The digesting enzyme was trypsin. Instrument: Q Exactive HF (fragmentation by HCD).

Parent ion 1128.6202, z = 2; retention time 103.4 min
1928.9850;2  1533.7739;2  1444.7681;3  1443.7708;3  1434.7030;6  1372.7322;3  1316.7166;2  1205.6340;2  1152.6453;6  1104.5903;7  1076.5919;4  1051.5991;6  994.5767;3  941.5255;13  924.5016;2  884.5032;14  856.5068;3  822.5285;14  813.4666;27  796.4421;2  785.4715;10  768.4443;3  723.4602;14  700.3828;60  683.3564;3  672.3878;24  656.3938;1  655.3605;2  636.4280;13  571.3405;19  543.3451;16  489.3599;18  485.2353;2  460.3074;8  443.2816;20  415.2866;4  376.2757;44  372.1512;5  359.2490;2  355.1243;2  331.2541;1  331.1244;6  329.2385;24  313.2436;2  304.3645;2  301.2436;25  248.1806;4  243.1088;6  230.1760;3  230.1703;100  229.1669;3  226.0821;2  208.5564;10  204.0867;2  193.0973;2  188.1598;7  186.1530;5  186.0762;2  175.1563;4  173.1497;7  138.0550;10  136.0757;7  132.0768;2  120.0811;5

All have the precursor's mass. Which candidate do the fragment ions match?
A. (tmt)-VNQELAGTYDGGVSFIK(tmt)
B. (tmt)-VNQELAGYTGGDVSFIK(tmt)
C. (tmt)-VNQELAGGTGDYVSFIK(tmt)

B
How many b and y ions match? 18 for A, 21 for B and 16 for C.

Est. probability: 99%
Ions assigned:
m/z 120.0811: Imm-F
m/z 136.0757: Imm-Y
m/z 230.1703: cleaved tag
m/z 243.1088: int. NQ
m/z 301.2436: a1
m/z 329.2385: b1
m/z 331.1244: int. TGGD
m/z 359.2490: y1-NH3
m/z 372.1512: int. NQE
m/z 376.2757: y1
m/z 415.2866: a2
m/z 443.2816: b2
m/z 485.2353: int. NQEL
m/z 489.3599: y2
m/z 543.3451: a3
m/z 571.3405: b3
m/z 636.4280: y3
m/z 672.3878: a4
m/z 683.3564: b4-NH3
m/z 700.3828: b4
m/z 723.4602: y4
m/z 785.4715: a5
m/z 796.4421: b5-NH3
m/z 813.4666: b5
m/z 822.5285: y5
m/z 856.5068: a6
m/z 884.5032: b6
m/z 924.5016: b7-NH3
m/z 941.5255: b7
m/z 994.5767: y7
m/z 1051.5991: y8
m/z 1076.5919: a8
m/z 1104.5903: b8
m/z 1152.6453: y9
m/z 1205.6340: b9
m/z 1372.7322: y11
m/z 1434.7030: b12
m/z 1443.7708: y12
m/z 1444.7681: y12 isotope
m/z 1533.7739: b13